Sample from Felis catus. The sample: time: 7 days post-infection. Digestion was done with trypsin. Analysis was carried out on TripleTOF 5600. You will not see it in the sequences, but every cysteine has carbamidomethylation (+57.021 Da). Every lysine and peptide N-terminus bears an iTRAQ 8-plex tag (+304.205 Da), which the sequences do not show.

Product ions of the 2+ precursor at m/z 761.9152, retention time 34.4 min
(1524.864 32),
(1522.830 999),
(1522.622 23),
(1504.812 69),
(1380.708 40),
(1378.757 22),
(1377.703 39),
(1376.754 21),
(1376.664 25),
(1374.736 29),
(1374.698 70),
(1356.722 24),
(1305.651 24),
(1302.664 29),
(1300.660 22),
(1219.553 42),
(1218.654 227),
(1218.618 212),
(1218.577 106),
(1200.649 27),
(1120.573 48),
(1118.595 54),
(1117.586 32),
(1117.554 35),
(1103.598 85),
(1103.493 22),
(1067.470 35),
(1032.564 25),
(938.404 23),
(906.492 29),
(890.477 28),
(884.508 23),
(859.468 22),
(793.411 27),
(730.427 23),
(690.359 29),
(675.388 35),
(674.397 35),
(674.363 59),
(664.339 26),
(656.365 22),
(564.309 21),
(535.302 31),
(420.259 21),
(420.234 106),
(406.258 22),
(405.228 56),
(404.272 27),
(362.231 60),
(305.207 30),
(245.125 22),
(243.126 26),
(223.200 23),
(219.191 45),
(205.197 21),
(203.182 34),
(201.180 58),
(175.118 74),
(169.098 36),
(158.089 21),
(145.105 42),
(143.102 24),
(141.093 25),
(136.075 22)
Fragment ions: y1 at 175.118; y2-NH3 at 245.125; b1 at 406.258; b2 at 535.302; b3 at 664.339; y9 at 1117.586; precursor at 1522.830
Leading candidate: TEEELLEISR
Conf.: 0.90
Modifications: only the fixed ones | Molecular formula: C58[13C]7H111N16[15N]O24 | Calculated mass: 1521.8193 Da | Error: -2.3 ppm | Explained intensity: 33% | Bonds covered: 4 of 9 | Precursor neutral mass: 1521.816 Da | Order not fixed by the main ion series: E4-S9